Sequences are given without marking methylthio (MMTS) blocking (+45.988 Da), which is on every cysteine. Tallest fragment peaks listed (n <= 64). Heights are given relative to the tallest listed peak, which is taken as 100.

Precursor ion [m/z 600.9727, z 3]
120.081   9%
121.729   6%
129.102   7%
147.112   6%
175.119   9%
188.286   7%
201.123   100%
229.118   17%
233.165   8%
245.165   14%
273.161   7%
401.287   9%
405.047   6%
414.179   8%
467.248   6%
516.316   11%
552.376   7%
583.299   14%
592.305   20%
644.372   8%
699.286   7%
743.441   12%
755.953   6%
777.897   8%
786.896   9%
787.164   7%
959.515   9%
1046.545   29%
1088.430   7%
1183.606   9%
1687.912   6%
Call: DIIFEHSSEVQDLIR
Posterior probability: 0.99
Modifications: none
Theoretical neutral mass: 1799.9054 Da
Matched intensity: 73%
Bond coverage: 9 of 14
Observed mass: 1799.896 Da
Fragment annotation: {"a2": 201.12, "y9": 1046.55, "y10²⁺": 592.31, "b2": 229.12, "y10-H2O²⁺": 583.30, "y6": 743.44, "y4": 516.32, "y13²⁺": 786.90, "Imm-F": 120.08, "y8": 959.52, "y1": 175.12, "y3": 401.29, "y10": 1183.61, "y13-H2O²⁺": 777.90, "FEH internal": 414.18, "y5": 644.37}

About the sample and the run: Species: Marchantia polymorpha. Proteins were cut into peptides with trypsin. Spectra were recorded on Orbitrap Exploris 480 using HCD fragmentation.